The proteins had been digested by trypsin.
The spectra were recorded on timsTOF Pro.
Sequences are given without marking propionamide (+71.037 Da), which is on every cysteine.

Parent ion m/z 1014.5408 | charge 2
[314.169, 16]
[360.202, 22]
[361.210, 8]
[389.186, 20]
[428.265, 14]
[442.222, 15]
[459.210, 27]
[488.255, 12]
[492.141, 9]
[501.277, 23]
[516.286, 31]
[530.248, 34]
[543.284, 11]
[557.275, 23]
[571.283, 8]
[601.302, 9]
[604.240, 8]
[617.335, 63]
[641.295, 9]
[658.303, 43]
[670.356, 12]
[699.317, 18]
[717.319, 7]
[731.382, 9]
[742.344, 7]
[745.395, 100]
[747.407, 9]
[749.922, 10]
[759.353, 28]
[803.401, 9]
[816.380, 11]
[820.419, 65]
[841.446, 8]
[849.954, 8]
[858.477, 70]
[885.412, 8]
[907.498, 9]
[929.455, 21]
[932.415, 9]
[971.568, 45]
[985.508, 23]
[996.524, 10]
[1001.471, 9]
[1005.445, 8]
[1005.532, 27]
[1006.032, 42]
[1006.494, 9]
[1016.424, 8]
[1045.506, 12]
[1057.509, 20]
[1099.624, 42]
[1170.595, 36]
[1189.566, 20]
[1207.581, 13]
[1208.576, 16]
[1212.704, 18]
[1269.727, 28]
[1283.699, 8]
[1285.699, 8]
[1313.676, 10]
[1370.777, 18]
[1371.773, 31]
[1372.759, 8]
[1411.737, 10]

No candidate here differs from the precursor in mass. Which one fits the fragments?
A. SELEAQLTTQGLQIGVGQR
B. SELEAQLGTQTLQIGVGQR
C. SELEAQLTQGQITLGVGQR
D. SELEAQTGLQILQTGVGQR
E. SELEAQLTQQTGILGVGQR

Candidate D, SELEAQTGLQILQTGVGQR.

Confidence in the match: very high, 99%
Identified fragments: [(314.169, "LEA internal"), (360.202, "y3"), (459.210, "b4"), (516.286, "y5"), (530.248, "b5"), (617.335, "y6"), (658.303, "b6"), (745.395, "y7"), (749.922, "y14^2"), (759.353, "b7"), (816.380, "b8"), (841.446, "y8-17"), (849.954, "y16^2"), (858.477, "y8"), (929.455, "b9"), (971.568, "y9"), (1005.532, "parent-18^2"), (1006.032, "parent-17^2"), (1057.509, "b10"), (1099.624, "y10"), (1170.595, "b11"), (1212.704, "y11"), (1269.727, "y12"), (1283.699, "b12"), (1370.777, "y13"), (1411.737, "b13")]
Probably co-isolated: ACADATLSQITNNIDPVGR [z=2] - y4 428.265, b6 604.240, b7 717.319, b9 932.415, y9 985.508, y12 1313.676